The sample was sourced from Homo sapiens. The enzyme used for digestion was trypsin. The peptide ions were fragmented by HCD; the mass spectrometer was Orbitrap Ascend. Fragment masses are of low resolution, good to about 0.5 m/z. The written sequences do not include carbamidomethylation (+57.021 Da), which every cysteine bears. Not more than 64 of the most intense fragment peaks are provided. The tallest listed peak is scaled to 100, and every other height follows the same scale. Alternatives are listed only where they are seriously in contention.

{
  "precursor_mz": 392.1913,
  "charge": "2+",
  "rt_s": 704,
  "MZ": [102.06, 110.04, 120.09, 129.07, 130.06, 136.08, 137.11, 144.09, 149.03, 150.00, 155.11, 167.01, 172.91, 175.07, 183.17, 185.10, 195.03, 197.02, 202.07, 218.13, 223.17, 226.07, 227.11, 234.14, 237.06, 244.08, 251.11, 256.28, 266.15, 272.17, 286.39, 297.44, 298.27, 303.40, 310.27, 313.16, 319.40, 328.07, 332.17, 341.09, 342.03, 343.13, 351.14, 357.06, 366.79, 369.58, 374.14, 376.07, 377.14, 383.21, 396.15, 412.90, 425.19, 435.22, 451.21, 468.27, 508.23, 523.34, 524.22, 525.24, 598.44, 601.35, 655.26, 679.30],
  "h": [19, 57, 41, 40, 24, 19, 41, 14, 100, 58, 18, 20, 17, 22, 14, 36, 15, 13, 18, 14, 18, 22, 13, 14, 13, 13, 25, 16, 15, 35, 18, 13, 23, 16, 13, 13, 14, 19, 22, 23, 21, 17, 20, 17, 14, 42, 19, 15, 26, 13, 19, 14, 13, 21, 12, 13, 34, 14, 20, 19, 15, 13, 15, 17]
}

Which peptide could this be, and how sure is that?
- GAFGHER[Label:13C(6)15N(4)], 0.95

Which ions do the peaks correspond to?
110.04: Imm-H
120.09: Imm-F
129.07: b2
185.10: y1
383.21: parent-H2O 2+
451.21: y3
508.23: y4
655.26: y5

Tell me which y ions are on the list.
y1, y3, y4 and y5.

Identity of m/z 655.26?
The signal at m/z 655.26 is annotated y5: the last 5 residues (FGHER), charge 1+.

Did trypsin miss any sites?
No.